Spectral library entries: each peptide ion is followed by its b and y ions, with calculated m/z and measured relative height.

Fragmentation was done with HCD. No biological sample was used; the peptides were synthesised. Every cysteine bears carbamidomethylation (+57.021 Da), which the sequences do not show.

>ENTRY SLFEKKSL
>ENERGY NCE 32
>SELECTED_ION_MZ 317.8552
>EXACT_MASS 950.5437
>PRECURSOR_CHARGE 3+
# mass/charge|Relative|Ion
132.102|0.62|y1
201.123|0.25|b2
347.229|1.00|y3
376.221|0.40|y6²⁺
475.324|0.67|y4
604.366|0.49|y5
751.435|0.28|y6
$$$$

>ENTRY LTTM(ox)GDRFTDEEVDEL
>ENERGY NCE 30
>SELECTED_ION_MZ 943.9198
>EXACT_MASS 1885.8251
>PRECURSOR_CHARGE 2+
# mass/charge|Relative|Ion
132.102|0.19|y1
215.139|0.34|b2
261.145|0.17|y2
316.187|0.06|b3
376.171|0.18|y3
463.222|0.05|b4
475.240|0.10|y4
520.244|0.09|b5
520.247|0.09|b9²⁺
577.761|0.29|b10²⁺
635.271|0.06|b6
642.282|0.74|b11²⁺
684.302|0.05|y11²⁺
706.804|1.00|b12²⁺
733.325|0.05|y6
756.338|0.10|b13²⁺
791.372|0.16|b7
813.851|0.28|b14²⁺
938.440|0.17|b8
1039.488|0.23|b9
1154.515|0.38|b10
1252.569|0.06|y10
1283.557|0.41|b11
1412.600|1.00|b12
1424.618|0.07|y12
1511.668|0.43|b13
1626.695|0.19|b14
$$$$

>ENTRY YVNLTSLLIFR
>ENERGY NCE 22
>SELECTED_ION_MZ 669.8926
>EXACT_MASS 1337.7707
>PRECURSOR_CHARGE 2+
# mass/charge|Relative|Ion
175.119|0.05|y1
263.139|0.51|b2
322.187|0.21|y2
377.182|0.47|b3
435.271|0.21|y3
481.805|0.01|y8²⁺
490.266|0.27|b4
538.827|0.15|y9²⁺
548.355|0.22|y4
588.361|0.05|y10²⁺
591.314|0.18|b5
678.346|0.04|b6
748.472|0.55|y6
791.430|0.05|b7
849.519|0.96|y7
904.514|0.09|b8
962.603|0.25|y8
1017.598|0.06|b9
1076.646|1.00|y9
1164.666|0.02|b10
1175.715|0.03|y10
$$$$

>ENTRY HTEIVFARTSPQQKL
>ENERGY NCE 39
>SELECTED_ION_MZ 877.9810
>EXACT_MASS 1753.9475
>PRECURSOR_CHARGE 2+
# mass/charge|Relative|Ion
239.114|1.00|b2
260.197|0.21|y2
368.156|0.41|b3
481.241|0.16|b4
580.309|0.11|b5
613.367|0.19|y5
700.399|0.05|y6
727.377|0.06|b6
801.446|0.05|y7
957.548|0.07|y8
1028.585|0.16|y9
1175.653|0.34|y10
1274.722|0.43|y11
1387.806|0.29|y12
1516.848|0.40|y13
1617.896|0.28|y14
$$$$

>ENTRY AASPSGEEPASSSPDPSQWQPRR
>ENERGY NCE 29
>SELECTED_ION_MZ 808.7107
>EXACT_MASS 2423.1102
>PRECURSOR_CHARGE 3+
# mass/charge|Relative|Ion
143.081|0.14|b2
230.114|0.11|b3
527.781|0.87|y8²⁺
720.853|0.08|y12²⁺
729.305|0.07|b8
764.369|0.06|y13²⁺
848.414|1.00|y15²⁺
912.935|0.25|y16²⁺
977.456|0.13|y17²⁺
1005.967|0.36|y18²⁺
1049.483|0.32|y19²⁺
1054.554|0.25|y8
1098.009|0.55|y20²⁺
$$$$

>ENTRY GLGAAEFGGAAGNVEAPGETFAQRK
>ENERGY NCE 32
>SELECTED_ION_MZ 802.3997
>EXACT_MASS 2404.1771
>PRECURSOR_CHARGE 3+
# mass/charge|Relative|Ion
147.113|0.03|y1
171.113|0.15|b2
228.134|0.30|b3
299.171|0.12|b4
303.214|0.03|y2
325.193|0.04|y5²⁺
370.208|0.03|b5
431.272|0.03|y3
499.251|0.03|b6
502.310|0.07|y4
517.275|0.24|y9²⁺
552.793|0.08|y10²⁺
646.320|0.03|b7
649.378|0.03|y5
723.870|0.02|y13²⁺
750.426|0.13|y6
752.381|0.08|y14²⁺
787.900|0.10|y15²⁺
823.418|0.04|y16²⁺
851.929|0.12|y17²⁺
880.440|0.38|y18²⁺
936.490|0.12|y8
953.974|0.36|y19²⁺
1018.495|0.14|y20²⁺
1033.542|1.00|y9
1054.014|0.12|y21²⁺
1073.501|0.04|b13
1089.532|0.04|y22²⁺
1104.580|0.32|y10
1118.043|0.03|y23²⁺
1233.622|0.41|y11
1332.691|0.11|y12
1503.755|0.12|y14
$$$$

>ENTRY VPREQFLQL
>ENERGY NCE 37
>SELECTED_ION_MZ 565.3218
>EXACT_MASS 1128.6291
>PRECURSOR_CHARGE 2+
# mass/charge|Relative|Ion
132.102|0.20|y1
197.128|0.22|b2
260.160|0.10|y2
305.669|0.13|b5²⁺
353.230|0.06|b3
373.245|0.01|y3
379.203|0.05|b6²⁺
435.745|0.01|b7²⁺
482.272|0.08|b4
610.331|0.55|b5
757.399|1.00|b6
870.483|0.47|b7
933.515|0.02|y7
998.542|0.11|b8
1030.568|0.08|y8
$$$$

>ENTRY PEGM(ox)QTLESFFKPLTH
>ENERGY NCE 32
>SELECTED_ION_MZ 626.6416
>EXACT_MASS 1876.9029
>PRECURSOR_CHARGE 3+
# mass/charge|Relative|Ion
156.077|0.87|y1
227.103|0.28|b2
257.124|0.32|y2
284.124|0.10|b3
298.182|0.06|y5²⁺
370.208|0.02|y3
371.716|0.07|y6²⁺
431.159|0.12|b4
445.250|0.08|y7²⁺
467.261|1.00|y4
488.766|0.22|y8²⁺
553.287|0.07|y9²⁺
559.218|0.14|b5
595.356|0.31|y5
609.830|0.05|y10²⁺
660.266|0.18|b6
660.353|0.04|y11²⁺
724.383|0.05|y12²⁺
742.425|0.33|y6
773.350|0.15|b7
797.900|0.02|y13²⁺
826.411|0.09|y14²⁺
889.493|0.17|y7
890.932|0.05|y15²⁺
902.392|0.11|b8
976.525|0.28|y8
989.424|0.09|b9
1105.568|0.21|y9
1136.493|0.05|b10
1218.652|0.08|y10
1283.561|0.02|b11
1319.699|0.02|y11
$$$$

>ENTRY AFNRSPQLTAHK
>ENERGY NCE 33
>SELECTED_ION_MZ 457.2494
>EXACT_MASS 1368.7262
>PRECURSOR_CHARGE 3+
# mass/charge|Relative|Ion
147.113|0.19|y1
219.113|0.18|b2
228.632|0.02|y4²⁺
245.132|0.02|b4²⁺
284.172|0.39|y2
285.174|0.07|y5²⁺
288.648|0.05|b5²⁺
333.156|0.01|b3
337.174|0.07|b6²⁺
355.209|0.16|y3
397.730|0.04|y7²⁺
401.204|0.06|b7²⁺
441.246|0.05|y8²⁺
456.257|0.35|y4
457.746|0.06|b8²⁺
489.257|0.13|b4
508.270|0.01|b9²⁺
519.296|0.07|y9²⁺
569.341|0.34|y5
576.318|1.00|y10²⁺
649.852|0.33|y11²⁺
673.342|0.01|b6
697.399|0.05|y6
794.452|0.05|y7
801.400|0.17|b7
881.484|0.03|y8
914.484|0.01|b8
1015.532|0.06|b9
1086.569|0.01|b10
$$$$

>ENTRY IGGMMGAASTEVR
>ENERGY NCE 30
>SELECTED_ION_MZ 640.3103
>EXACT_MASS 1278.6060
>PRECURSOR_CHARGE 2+
# mass/charge|Relative|Ion
171.113|0.09|b2
175.119|0.07|y1
228.134|0.41|b3
274.187|0.12|y2
359.175|0.14|b4
403.230|0.02|y3
461.227|0.05|y9²⁺
490.215|0.03|b5
504.278|0.06|y4
526.747|0.01|y10²⁺
547.237|0.01|b6
583.768|0.01|y12²⁺
591.310|0.22|y5
618.274|0.01|b7
662.347|0.37|y6
689.311|0.01|b8
733.384|0.21|y7
790.405|1.00|y8
921.446|0.55|y9
1052.486|0.04|y10
1109.508|0.07|y11
1166.529|0.20|y12
$$$$

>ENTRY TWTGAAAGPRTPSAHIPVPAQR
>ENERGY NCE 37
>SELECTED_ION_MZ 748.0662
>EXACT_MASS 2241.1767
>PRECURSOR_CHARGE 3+
# mass/charge|Relative|Ion
175.119|0.21|y1
288.134|0.18|b2
471.267|0.12|y4
667.389|1.00|y6
780.473|0.12|y7
792.442|0.07|y15²⁺
827.960|0.10|y16²⁺
863.479|0.05|y17²⁺
898.998|0.07|y18²⁺
927.508|0.27|y19²⁺
978.032|0.43|y20²⁺
1172.653|0.06|y11
1325.660|0.24|b14
$$$$